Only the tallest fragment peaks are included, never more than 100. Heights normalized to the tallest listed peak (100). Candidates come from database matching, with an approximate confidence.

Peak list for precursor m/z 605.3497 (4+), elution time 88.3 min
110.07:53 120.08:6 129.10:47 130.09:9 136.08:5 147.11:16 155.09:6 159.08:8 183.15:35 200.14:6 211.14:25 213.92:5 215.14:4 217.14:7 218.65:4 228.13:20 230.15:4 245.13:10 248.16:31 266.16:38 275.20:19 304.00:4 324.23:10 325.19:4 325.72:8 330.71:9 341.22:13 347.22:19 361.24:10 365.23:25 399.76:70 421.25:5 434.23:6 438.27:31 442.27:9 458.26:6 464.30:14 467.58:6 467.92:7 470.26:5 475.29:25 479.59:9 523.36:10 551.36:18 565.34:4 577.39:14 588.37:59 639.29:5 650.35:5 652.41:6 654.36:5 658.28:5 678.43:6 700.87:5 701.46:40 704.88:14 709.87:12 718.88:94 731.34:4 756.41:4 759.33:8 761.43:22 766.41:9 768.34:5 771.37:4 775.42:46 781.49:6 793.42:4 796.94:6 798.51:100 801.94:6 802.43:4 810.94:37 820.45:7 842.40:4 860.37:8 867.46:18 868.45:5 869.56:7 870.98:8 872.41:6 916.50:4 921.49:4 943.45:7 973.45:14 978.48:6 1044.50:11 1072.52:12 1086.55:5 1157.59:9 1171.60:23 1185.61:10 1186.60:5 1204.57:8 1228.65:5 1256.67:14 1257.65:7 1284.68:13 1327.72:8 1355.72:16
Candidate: HKVVLTTQDREELAPLLNITK (99%)
PTMs: none; Formula: C107H184N30O33; Intensity explained: 69%; Protein: Uncharacterized protein (HCBAA847_0482, A0AAI8MLX7); Position in protein: 4-24; Taxon: Helicobacter cinaedi; Neutral mass: 2417.370 Da; Order taken from the database: H1-K2, Q8-E11
Peak labels:
110.07  imm H
129.10  y1-H2O+
130.09  y1-NH3+
147.11  y1+
183.15  internal PL-CO
200.14  internal LN-CO
211.14  internal PL
215.14  internal LT
228.13  internal LN
230.15  y2-H2O+
248.16  y2+
266.16  b2+
324.23  internal PLL
330.71  b6-H2O++
341.22  internal LLN
347.22  b3-H2O+
361.24  y3+
365.23  b3+
399.76  y7++
438.27  internal PLLN
442.27  internal LNIT
458.26  y4-NH3+
464.30  b4+
475.29  y4+
479.59  b12+++
551.36  internal PLLNI
577.39  b5+
588.37  y5+
652.41  internal PLLNIT
654.36  b11++
678.43  b6+
701.46  y6+
709.87  b12-H2O++
718.88  b12++
766.41  b13-H2O++
775.42  b13++
781.49  y7-NH3+
798.51  y7+
801.94  b14-H2O++
802.43  b14-NH3++
810.94  b14++
820.45  y14++
870.98  y15++

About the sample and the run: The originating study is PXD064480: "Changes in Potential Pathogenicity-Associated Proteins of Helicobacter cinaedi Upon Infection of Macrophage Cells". The material is from Helicobacter cinaedi CCUG 18818 = ATCC BAA-847. Recorded for this sample: strain: ATCC BAA-847. For digestion, trypsin was used. Note that the instrument was Q Exactive HF.